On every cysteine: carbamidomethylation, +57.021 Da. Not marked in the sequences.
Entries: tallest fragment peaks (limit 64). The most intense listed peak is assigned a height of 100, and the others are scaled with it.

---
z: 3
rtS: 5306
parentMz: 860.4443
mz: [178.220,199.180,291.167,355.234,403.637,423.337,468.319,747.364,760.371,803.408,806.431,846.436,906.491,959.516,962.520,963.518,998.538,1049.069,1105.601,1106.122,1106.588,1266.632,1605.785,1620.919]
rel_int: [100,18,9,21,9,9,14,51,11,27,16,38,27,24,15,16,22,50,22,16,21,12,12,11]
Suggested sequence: IIQLLDDYPK[GG]CFIVGADNVGSK, high
Chemical formula: C115H183N29O36S; Calculated mass: 2578.3101 Da; Intensity explained: 39%; Observed mass: 2578.311 Da
Peak identities:
291.167,y3
747.364,y8
846.436,y9
959.516,y10
1106.588,y11
803.408,y14++
355.234,b3
468.319,b4
199.180,a2

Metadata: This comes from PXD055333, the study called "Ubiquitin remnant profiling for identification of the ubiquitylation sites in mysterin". The sample analysed here came from Homo sapiens. The digest was prepared with trypsin. Fragment spectra were generated by HCD and measured on Orbitrap Fusion Lumos.